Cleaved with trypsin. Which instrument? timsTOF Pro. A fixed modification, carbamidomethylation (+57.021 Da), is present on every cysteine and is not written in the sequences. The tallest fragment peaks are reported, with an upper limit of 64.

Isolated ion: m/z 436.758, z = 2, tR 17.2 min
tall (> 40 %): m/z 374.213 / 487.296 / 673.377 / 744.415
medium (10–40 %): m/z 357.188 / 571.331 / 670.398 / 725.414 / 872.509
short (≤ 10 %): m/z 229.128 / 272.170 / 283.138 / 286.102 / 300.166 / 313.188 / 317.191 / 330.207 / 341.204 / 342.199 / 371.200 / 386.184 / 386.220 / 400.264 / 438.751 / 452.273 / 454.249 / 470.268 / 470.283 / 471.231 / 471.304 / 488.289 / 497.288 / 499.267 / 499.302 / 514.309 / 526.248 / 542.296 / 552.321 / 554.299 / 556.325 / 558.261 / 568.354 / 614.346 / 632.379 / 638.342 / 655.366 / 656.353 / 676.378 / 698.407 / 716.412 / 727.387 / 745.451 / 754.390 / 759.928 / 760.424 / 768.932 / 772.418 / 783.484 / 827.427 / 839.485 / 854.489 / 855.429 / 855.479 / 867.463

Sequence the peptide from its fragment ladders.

The precursor, m/z 436.758 with charge state 2+, has neutral mass 871.501 Da.

With water plus a proton (19.018) as the starting point, the y ladder from the C-terminus reads:
y? 317.191: +298.173 = a gap (residues unknown)
y? 374.213: +57.022 = G
y? 487.296: +113.083 = L/I
y? 673.377: +186.081 = W
y? 744.415: +71.038 = A
Going from the last y ion to the whole peptide (MH+): 128.09 = K

Start at 1.007 (a proton) and follow the b series from the N-terminus:
b? 386.220: +385.213 = a gap (residues unknown)
b? 499.302: +113.082 = L/I
b? 556.325: +57.023 = G
b? 698.407: +142.082 = possibly A + A
(MH+ - H2O) less the final b ion: 156.09 = R

Sequence with mass gaps: KAWLG(142.082 Da)R. Read L as L or I.

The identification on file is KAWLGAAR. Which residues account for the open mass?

- AA: calculated 142.074, observed 142.082
Peptide mass: 871.503 Da (calculated).

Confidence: near certain, 99%
Peak assignments: 673.38: y6; 744.42: y7; 487.30: y5; 374.21: y4; 872.51: precursor; 357.19: y4-NH3; 670.40: a7; 656.35: y6-NH3; 471.30: a4; 317.19: y3; 499.30: b4; 470.27: y5-NH3; 386.22: b3; 300.17: y3-NH3; 556.33: b5; 727.39: y7-NH3; 698.41: b7; 313.19: int LGAA; 229.13: y2-NH3